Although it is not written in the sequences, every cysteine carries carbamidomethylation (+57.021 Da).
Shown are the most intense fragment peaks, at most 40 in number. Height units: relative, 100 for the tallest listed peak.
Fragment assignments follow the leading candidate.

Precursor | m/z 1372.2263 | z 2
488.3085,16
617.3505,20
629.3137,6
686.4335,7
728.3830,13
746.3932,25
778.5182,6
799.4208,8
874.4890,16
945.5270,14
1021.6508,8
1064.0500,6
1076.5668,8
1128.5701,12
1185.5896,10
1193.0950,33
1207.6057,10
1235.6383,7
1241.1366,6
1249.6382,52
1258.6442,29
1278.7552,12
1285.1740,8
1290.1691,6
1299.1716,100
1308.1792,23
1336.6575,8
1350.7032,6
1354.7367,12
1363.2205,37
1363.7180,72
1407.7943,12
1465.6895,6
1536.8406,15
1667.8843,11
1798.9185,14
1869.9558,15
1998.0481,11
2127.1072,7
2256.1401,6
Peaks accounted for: 488.31 (y4), 617.35 (y5), 728.38 (y6-H2O), 746.39 (y6), 778.52 (b7), 874.49 (y7), 945.53 (y8), 1021.65 (b9), 1064.05 (b18 2+), 1076.57 (y9), 1128.57 (b19 2+), 1193.10 (b20 2+), 1207.61 (y10), 1249.64 (b21 2+), 1258.64 (y21 2+), 1278.76 (b11), 1290.17 (b22-H2O 2+), 1299.17 (b22 2+), 1336.66 (y11), 1363.22 (prec-H2O 2+), 1363.72 (prec-NH3 2+), 1407.79 (b12), 1465.69 (y12), 1536.84 (b13), 1667.88 (b14), 1798.92 (b15), 1869.96 (b16), 1998.05 (b17), 2127.11 (b18), 2256.14 (b19)
Candidate peptides: {"VKPLLQVSRQEEEMMAKEEELVK": "95%"}
Modifications: none
Chemical formula: C118H203N31O39S2
Precursor mass error: +3.1 ppm
Explained intensity: 87%
Bond coverage: 15 of 22
Source protein: Myosin-9 (MYH9, P35579)
Position in protein: 834-856
Species: Homo sapiens
Order taken from the database: V1-K2, P3-V7, S8-R9, Q10-E11

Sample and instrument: The sample was taken from Homo sapiens. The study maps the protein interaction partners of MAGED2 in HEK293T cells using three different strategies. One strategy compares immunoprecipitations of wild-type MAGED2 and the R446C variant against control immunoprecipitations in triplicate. Protein digestion was performed with trypsin. Which fragmentation method? HCD.